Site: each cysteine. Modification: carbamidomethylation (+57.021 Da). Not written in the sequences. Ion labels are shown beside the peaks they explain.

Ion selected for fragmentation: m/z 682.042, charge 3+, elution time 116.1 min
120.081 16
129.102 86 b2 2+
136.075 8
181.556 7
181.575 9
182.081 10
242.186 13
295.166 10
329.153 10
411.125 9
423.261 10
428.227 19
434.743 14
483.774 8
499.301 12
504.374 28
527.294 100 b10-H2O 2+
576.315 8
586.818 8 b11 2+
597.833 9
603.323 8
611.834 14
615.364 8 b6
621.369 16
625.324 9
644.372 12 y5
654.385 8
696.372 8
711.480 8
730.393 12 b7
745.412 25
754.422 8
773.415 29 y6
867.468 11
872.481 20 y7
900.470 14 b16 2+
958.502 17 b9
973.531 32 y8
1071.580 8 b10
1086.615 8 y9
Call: KKVAGMDVELTVEERNLL [99%]
Mods: none
Elemental formula: C88H154N24O29S
Monoisotopic mass: 2043.1034 Da
Intensity explained: 53%
Bond coverage: 9 of 17
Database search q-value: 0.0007
Protein: 14-3-3 protein epsilon (YWHAE, P62258)
Residues: 28-45
Protein's organism: Homo sapiens
Termini: one end was not made by the enzyme

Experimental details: Organism: Homo sapiens. Proteins were cut into peptides with chymotrypsin. Which instrument and fragmentation? Orbitrap Eclipse and HCD.